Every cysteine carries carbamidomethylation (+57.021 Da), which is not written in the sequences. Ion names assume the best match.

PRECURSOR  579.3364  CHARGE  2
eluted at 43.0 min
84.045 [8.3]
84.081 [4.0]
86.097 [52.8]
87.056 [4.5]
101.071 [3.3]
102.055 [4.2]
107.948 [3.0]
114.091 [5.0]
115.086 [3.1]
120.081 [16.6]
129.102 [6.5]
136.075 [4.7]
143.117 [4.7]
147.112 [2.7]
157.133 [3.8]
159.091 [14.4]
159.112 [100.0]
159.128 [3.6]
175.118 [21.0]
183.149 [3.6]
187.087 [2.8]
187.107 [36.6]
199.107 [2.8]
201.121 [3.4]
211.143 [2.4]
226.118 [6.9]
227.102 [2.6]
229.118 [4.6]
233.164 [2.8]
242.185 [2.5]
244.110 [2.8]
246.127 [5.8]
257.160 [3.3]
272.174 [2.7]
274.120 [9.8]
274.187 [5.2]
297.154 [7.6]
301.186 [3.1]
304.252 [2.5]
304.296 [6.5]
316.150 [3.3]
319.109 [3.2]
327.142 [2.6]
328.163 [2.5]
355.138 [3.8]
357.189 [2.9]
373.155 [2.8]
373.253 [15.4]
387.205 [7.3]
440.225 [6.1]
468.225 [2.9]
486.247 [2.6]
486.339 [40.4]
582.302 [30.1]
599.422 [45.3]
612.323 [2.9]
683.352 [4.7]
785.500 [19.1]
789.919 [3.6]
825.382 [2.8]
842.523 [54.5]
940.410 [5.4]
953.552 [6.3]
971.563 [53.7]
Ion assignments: y1 +R (175.118), y2 +V (274.187), y3 +V (373.253), y4 +I (486.339), y5 +I (599.422), y6 +W (785.500), y7 +G (842.523), y8 +E (971.563), b2 +SV (187.107), b3 +E (316.150), y2-NH3 (257.160), y8-H2O (953.552), a2 (159.112), internal-VE-CO (201.121), internal-VE (229.118), internal-GW (244.110), internal-GWI (357.189), immonium E-H2O (84.045), immonium L/I (86.097), immonium E (102.055), immonium W (159.091)
Top candidate: SVEGWIIVVR
Confidence: very high
Error: -1.9 ppm; Matched intensity: 70%; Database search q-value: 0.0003; Protein match: RNA-binding protein 8A family protein (TGGT1_233230, S7V3Q8)

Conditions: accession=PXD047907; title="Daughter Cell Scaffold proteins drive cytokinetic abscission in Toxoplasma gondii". The sample under study is from Toxoplasma gondii GT1. Conditions of this sample: material: tachyzoites. The proteins underwent trypsin digestion. Measured on Q Exactive.